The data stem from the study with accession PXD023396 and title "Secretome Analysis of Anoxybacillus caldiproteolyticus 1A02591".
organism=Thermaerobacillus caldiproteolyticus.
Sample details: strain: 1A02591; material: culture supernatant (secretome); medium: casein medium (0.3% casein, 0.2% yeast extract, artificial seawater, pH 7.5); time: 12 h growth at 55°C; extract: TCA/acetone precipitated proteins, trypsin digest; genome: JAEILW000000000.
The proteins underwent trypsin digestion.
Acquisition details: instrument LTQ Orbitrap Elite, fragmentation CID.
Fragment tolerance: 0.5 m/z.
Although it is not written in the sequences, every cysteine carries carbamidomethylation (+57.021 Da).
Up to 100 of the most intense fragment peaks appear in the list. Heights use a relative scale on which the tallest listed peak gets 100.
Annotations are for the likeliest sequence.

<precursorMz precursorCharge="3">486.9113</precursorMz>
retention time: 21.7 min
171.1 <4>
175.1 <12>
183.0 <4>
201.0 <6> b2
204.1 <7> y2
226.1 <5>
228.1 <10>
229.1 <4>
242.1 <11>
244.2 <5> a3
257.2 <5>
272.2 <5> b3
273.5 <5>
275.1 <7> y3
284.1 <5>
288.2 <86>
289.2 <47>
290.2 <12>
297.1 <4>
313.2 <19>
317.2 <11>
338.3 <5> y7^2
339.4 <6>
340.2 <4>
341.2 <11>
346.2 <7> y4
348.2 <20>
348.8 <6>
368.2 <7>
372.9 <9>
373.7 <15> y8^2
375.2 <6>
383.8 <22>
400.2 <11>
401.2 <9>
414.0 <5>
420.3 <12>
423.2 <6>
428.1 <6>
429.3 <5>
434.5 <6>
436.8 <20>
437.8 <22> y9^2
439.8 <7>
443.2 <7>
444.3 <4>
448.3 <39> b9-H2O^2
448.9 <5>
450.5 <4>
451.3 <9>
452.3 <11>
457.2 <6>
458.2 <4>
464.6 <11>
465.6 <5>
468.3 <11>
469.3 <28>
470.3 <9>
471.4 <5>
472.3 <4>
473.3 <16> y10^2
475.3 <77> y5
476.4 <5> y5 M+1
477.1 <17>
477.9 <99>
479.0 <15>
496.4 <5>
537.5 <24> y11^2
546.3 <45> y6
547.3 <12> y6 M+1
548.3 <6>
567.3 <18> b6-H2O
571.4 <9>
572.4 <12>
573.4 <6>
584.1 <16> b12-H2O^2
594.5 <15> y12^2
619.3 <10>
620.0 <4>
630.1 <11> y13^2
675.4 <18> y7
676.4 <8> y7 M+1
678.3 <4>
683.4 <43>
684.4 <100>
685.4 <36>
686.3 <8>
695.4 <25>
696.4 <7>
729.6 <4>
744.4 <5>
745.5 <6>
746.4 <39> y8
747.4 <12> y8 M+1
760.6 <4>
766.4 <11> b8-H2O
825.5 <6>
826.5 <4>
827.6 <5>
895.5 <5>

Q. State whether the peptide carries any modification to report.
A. No modifications to list.

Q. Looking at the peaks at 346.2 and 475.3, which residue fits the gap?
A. The gap is 129.1, which matches glutamate (E), residue mass 129.0.

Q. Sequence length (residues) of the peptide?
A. Length: 15 residues.

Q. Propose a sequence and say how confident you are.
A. EAANKAQAEAEAAGK, firm, 99%

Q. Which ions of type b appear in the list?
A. b2 and b3.

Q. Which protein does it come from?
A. Isocitrate dehydrogenase [NADP] (HNR31_000536, A0A7V9Z4B3), residues 264 to 278.

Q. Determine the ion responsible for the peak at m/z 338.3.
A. The ion y7^2 gives the peak at m/z 338.3; it corresponds to the last 7 residues (EAEAAGK), charge 2+.